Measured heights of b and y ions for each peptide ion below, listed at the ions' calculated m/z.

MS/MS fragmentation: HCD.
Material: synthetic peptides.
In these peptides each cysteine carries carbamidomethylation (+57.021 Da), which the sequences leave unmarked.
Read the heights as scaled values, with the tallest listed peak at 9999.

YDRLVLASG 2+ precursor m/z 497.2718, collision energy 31
163.071/9999 y2+
234.108/1200 y3+
324.179/300 b5++
347.193/200 y4+
380.721/400 b6++
416.240/200 b7++
435.199/600 b3+
446.261/200 y5+
459.756/200 b8++
548.283/800 b4+
647.351/4299 b5+
715.446/200 y7+
760.435/6401 b6+
830.473/200 y8+
831.472/8197 b7+
918.504/100 b8+

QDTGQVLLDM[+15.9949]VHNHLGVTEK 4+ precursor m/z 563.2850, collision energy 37
147.113/8622 y1+
244.093/2644 b2+
276.155/4023 y2+
345.140/1149 b3+
377.203/9193 y3+
402.162/5058 b4+
476.271/2184 y4+
503.589/920 y13+++
517.773/5288 y9++
530.221/8852 b5+
533.293/8158 y5+
567.307/2873 y10++
629.289/4597 b6+
640.824/4826 y11++
646.377/4023 y6+
698.338/9999 y12++
754.880/9652 y13++
783.436/4597 y7+
811.422/5170 y14++
860.956/1494 y15++
897.479/5864 y8+
1034.538/5517 y9+
1133.606/1265 y10+

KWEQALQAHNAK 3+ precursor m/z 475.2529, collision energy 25
147.113/900 y1+
218.150/400 y2+
235.130/700 y4++
270.648/1300 y5++
286.645/1200 b4++
315.182/400 b2+
322.164/1899 b5++
332.193/1700 y3+
334.677/1500 y6++
378.706/1100 b6++
391.219/1500 y7++
426.738/800 y8++
442.735/600 b7++
444.224/600 b3+
469.252/5600 y4+
478.253/500 b8++
490.767/1000 y9++
540.289/9101 y5+
546.783/1400 b9++
555.289/2800 y10++
572.283/2300 b4+
603.804/1100 b10++
639.323/1700 b11++
643.320/9999 b5+
648.328/9501 y11++
668.347/8300 y6+
756.404/3100 b6+
781.432/1400 y7+
852.469/700 y8+
884.462/600 b7+
955.500/300 b8+
980.527/400 y9+

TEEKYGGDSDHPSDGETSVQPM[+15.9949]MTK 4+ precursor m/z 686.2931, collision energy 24
147.113/300 y1+
231.098/400 b2+
248.160/300 y2+
312.148/1500 y5++
360.140/200 b3+
376.177/300 y6++
379.201/300 y3+
425.712/500 y7++
469.228/100 y8++
519.752/300 y9++
568.892/900 b16+++
602.575/300 b17+++
610.247/100 b11++
623.289/9999 y5+
651.298/300 b5+
664.608/100 b19+++
751.348/3501 y6+
759.803/300 b14++
788.313/700 b15++
850.416/1100 y7+
852.835/3798 b16++
880.368/300 b8+
903.358/1800 b17++
937.448/600 y8+
946.874/5000 b18++
996.409/1600 b19++
1038.496/200 y9+
1060.438/700 b20++
1082.427/400 b10+
1219.486/200 b11+

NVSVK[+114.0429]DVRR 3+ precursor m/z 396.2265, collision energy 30
175.119/700 y1+
214.119/400 b2+
215.648/1200 y3++
394.230/400 y5++
430.288/300 y3+
443.764/600 y6++
487.281/9999 y7++
536.815/1000 y8++
545.315/100 y4+

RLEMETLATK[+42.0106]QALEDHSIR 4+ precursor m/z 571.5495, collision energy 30
175.119/1100 y1+
256.651/500 y4++
288.203/300 y2+
314.164/600 y5++
330.163/300 b5++
375.235/1500 y3+
378.685/300 y6++
380.687/1400 b6++
399.235/1600 b3+
413.554/1100 y10+++
435.227/800 y7++
437.229/200 b7++
447.237/1500 y11+++
470.746/1400 y8++
470.916/1200 y12+++
472.747/200 b8++
508.611/300 y13+++
512.294/2199 y4+
523.271/200 b9++
530.276/2800 b4+
534.775/1899 y9++
542.293/300 y14+++
619.828/4799 y10++
627.321/1999 y5+
659.318/5000 b5+
670.352/8100 y11++
705.870/9999 y12++
756.363/2800 y6+
760.366/9599 b6+
762.412/1700 y13++
812.936/900 y14++
869.448/2500 y7+
873.450/3401 b7+
940.485/3401 y8+
944.487/1300 b8+
998.494/600 b17++
1045.535/300 b9+
1068.543/2199 y9+

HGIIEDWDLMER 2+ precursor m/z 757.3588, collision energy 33
175.119/2300 y1+
195.088/9999 b2+
304.162/400 y2+
308.172/6401 b3+
421.256/1800 b4+
435.202/600 y3+
548.286/3999 y4+
550.298/700 b5+
663.313/800 y5+
665.325/1100 b6+
849.392/3798 y6+
851.405/200 b7+
964.419/2199 y7+
966.432/1000 b8+
1079.516/400 b9+
1093.462/3601 y8+
1206.546/5497 y9+
1319.630/2700 y10+
1339.599/200 b11+
1376.651/5800 y11+

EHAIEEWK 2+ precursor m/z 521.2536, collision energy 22
147.113/1600 y1+
267.109/8100 b2+
333.192/7402 y2+
338.146/2500 b3+
451.230/1000 b4+
456.732/4899 y7++
462.235/1400 y3+
580.273/800 b5+
591.277/3798 y4+
704.361/3300 y5+
709.315/3401 b6+
775.398/9999 y6+
895.394/800 b7+

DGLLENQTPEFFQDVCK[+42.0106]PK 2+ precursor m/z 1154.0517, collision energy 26
244.166/2199 y2+
286.140/3000 b3+
399.224/1100 b4+
414.271/800 y3+
528.266/1100 b5+
574.302/1600 y4+
642.309/600 b6+
673.370/1000 y5+
718.848/700 y11++
769.371/300 y12++
770.368/1200 b7+
788.397/1000 y6+
871.416/2199 b8+
890.422/100 y14++
916.456/1200 y7+
1011.485/100 y16++
1063.524/1600 y8+
1097.511/100 b10+
1210.593/1100 y9+
1244.579/200 b11+
1339.635/300 y10+
1436.688/9999 y11+
1537.736/2300 y12+
1665.794/400 y13+
1779.837/500 y14+
1908.880/100 y15+

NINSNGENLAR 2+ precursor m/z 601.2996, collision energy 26
175.119/700 y1+
228.134/3200 b2+
246.156/600 y2+
342.177/600 b3+
359.240/100 y3+
429.209/300 b4+
473.283/600 y4+
487.736/400 y9++
544.278/300 y10++
602.326/1700 y5+
659.347/1500 y6+
773.390/1300 y7+
860.422/2800 y8+
956.443/400 b9+
974.465/9999 y9+